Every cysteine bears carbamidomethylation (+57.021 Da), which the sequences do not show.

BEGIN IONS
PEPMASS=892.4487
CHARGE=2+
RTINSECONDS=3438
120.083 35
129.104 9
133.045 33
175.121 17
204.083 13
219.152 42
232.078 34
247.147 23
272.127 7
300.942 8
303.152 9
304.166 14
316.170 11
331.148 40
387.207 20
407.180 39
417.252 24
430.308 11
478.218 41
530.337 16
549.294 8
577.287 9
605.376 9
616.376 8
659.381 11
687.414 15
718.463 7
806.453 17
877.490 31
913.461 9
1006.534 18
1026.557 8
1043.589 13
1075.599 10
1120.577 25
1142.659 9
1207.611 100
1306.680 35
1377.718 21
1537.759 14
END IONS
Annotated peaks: 175.12: y1 | 304.17: y2 | 417.25: y3 | 530.34: y4 | 659.38: y5 | 806.45: y6 | 877.49: y7 | 1006.53: y8 | 1120.58: y9 | 1207.61: y10 | 1306.68: y11 | 1377.72: y12 | 1537.76: y13 | 247.15: b2 | 407.18: b3 | 478.22: b4 | 577.29: b5 | 219.15: a2 | 549.29: a5 | 204.08: internal-CA-CO | 232.08: internal-CA | 331.15: internal-VCA | 120.08: imm F | 133.05: imm C(cam)
Leading candidate: FVCAVSNEAFEIIER - 99%
Mods: only the fixed ones
Precursor mass error: +12.2 ppm
Backbone bonds with an ion: 13 of 14
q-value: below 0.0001
From protein: Fructokinase (CKN69_05285, A0A2R8A2U8)
Species: Carnobacterium divergens
Residues whose order the peaks leave open: F1-V2

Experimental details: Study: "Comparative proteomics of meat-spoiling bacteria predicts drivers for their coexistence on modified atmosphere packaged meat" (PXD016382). Sample conditions: material: bacterial cells; medium: meat simulation medium; time: exponential growth phase. Proteins were cut into peptides with trypsin. MS instrument: Q Exactive HF-X | fragmentation: HCD.